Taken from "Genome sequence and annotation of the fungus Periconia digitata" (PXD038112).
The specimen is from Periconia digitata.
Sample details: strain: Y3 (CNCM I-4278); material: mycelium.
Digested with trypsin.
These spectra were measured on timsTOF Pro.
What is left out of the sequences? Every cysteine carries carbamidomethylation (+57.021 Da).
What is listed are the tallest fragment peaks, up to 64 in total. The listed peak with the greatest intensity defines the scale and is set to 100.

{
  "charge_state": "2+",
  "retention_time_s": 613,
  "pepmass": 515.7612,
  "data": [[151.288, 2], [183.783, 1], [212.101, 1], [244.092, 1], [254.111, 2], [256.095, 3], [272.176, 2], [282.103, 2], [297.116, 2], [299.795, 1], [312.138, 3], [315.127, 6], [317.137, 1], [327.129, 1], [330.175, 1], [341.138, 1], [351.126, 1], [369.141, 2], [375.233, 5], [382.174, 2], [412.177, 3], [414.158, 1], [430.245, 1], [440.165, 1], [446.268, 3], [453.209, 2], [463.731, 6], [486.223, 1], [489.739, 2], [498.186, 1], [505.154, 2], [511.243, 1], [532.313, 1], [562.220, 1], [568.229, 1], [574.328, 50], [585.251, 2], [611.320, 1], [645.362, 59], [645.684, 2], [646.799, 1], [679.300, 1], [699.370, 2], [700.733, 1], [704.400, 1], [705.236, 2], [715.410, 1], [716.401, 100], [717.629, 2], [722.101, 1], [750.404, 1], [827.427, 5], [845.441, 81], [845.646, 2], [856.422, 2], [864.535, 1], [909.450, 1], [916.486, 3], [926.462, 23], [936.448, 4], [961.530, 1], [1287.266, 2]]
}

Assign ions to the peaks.
375.233 (y3 +SLR); 446.268 (y4 +A); 574.328 (y6 +GA); 645.362 (y7 +A); 716.401 (y8 +A); 845.441 (y9 +E); 916.486 (y10 +A); 315.127 (b3 +NAE); 585.251 (b7); 856.422 (b10 +ASL); 699.370 (y8-NH3); 827.427 (y9-H2O); 297.116 (b3-H2O); 369.141 (b4-NH3); 568.229 (b7-NH3)

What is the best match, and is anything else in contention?
NAEAAGAASLR, 0.99

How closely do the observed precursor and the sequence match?
A theoretical m/z of 515.7674 puts the error at -12.1 ppm.

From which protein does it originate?
SH3 domain-containing protein (PDIGIT_LOCUS4798, A0A9W4U964), residues 140 to 150.